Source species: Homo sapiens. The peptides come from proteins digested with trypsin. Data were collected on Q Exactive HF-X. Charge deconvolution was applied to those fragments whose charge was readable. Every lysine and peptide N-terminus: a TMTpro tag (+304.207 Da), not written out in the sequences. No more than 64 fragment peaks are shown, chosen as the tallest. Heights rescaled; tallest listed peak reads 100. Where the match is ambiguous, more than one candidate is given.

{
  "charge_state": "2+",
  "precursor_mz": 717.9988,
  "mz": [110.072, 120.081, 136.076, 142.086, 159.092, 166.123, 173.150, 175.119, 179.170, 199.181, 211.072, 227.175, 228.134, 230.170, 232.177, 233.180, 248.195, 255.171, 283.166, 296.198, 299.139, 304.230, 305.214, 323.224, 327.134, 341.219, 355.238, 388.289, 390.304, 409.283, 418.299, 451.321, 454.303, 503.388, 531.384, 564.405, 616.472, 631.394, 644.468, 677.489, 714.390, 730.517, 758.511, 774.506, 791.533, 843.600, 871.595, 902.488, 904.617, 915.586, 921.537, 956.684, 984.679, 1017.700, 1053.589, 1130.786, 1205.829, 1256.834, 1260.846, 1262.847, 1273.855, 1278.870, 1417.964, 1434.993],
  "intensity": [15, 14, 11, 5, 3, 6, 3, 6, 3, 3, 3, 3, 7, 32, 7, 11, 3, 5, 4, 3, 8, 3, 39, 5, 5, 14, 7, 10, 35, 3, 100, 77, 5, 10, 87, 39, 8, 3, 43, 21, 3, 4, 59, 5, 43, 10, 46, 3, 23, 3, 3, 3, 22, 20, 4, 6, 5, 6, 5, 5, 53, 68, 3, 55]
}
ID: LLLNILK
Assignment confidence: leaning, 75%
Also possible: LLINLLK [doubtful, 5%]; LILNILK [doubtful, 5%]; ILINLIK [doubtful, 5%]
Assignments, assuming the first:
199.18,internal LL-CO
227.18,internal LL
228.13,internal LN
305.21,tag ion
341.22,internal LLN
390.30,a1
418.30,b1
451.32,y1
454.30,internal LLNI
503.39,a2
531.38,b2
564.41,y2
616.47,a3
644.47,b3
677.49,y3
730.52,a4
758.51,b4
774.51,y4-NH3
791.53,y4
843.60,a5
871.60,b5
904.62,y5
956.68,a6
984.68,b6
1017.70,y6
1434.99,prec